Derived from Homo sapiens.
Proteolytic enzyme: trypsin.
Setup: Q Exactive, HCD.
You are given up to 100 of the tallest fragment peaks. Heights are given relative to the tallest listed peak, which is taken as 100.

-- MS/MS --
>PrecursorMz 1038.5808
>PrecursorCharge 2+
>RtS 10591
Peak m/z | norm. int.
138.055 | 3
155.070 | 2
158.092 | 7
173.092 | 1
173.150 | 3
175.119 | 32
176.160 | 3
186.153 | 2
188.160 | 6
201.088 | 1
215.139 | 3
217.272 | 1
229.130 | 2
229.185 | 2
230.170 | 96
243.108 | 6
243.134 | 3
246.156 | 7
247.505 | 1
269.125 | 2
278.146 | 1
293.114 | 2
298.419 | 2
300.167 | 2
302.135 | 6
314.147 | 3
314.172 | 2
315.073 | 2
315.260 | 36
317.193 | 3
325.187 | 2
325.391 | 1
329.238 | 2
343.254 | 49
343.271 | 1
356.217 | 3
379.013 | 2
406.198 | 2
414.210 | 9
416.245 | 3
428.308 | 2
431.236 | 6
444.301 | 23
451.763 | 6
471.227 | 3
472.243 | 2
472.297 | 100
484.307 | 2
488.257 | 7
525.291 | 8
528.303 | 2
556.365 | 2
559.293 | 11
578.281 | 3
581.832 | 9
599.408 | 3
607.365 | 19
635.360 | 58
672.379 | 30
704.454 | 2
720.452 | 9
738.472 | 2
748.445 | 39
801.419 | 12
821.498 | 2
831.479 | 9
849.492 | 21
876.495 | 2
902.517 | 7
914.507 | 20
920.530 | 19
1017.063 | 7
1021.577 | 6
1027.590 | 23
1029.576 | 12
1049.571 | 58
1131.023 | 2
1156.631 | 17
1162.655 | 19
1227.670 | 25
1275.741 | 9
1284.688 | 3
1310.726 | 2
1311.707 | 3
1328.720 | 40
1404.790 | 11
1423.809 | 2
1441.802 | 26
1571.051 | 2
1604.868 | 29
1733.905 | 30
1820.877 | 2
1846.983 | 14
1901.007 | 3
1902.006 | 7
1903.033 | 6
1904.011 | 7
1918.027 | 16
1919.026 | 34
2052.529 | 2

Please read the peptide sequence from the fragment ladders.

Precursor (2+) at m/z 1038.5808: neutral mass 2075.147 Da.

y ions in order from the C-terminus, measured from water plus a proton (19.018):
y1 175.119: +156.101 = R
y2 246.156: +71.037 = A
y3 317.193: +71.037 = A
y4 431.236: +114.043 = N
y5 488.257: +57.021 = G
y6 559.293: +71.036 = A
y7 672.379: +113.086 = L/I
y8 801.419: +129.040 = E
y9 914.507: +113.088 = L/I
y10 1027.590: +113.083 = L/I
y11 1156.631: +129.041 = E
y12 1227.670: +71.039 = A
y13 1328.720: +101.050 = T
y14 1441.802: +113.082 = L/I
y15 1604.868: +163.066 = Y
y16 1733.905: +129.037 = E
Mass difference, last y ion to MH+: 342.25 = L/I with the terminal +229.16

Stepping through the b ions from the N-terminus, beginning from a proton (1.007):
b1 343.254: +342.247 = L/I with the terminal +229.16
b2 472.297: +129.043 = E
b3 635.360: +163.063 = Y
b4 748.445: +113.085 = L/I
b5 849.492: +101.047 = T
b6 920.530: +71.038 = A
b7 1049.571: +129.041 = E
b8 1162.655: +113.084 = L/I
b9 1275.741: +113.086 = L/I
b10 1404.790: +129.049 = E

The matched peptide is (tmt)-LEYLTAEILELAGNAAR, calculated mass 2075.147 Da. The mass differences alone cannot distinguish L from I.

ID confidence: firm, 99%
Peak identities:
158.09: y1-NH3+
173.09: TA internal
175.12: y1+
201.09: AE internal
215.14: LT internal
229.13: y2-NH3+
230.17: intact tag
243.11: AGN internal
243.13: EI internal
246.16: y2+
293.11: EY internal
300.17: y3-NH3+
302.14: TAE internal
314.15: AGNA internal
314.17: AEI internal
315.26: a1+
317.19: y3+
343.25: b1+
356.22: EIL internal
406.20: EYL internal
414.21: y4-NH3+
431.24: y4+
444.30: a2+
471.23: y5-NH3+
472.30: b2+
488.26: y5+
559.29: y6+
607.37: a3+
635.36: b3+
672.38: y7+
720.45: a4+
748.45: b4+
801.42: y8+
821.50: a5+
831.48: b5-H2O+
849.49: b5+
902.52: b6-H2O+
914.51: y9+
920.53: b6+
1021.58: a7+
1027.59: y10+
1029.58: p-H2O++
1049.57: b7+
1156.63: y11+
1162.66: b8+
1227.67: y12+
1275.74: b9+
1328.72: y13+
1404.79: b10+
1441.80: y14+
1604.87: y15+
1733.91: y16+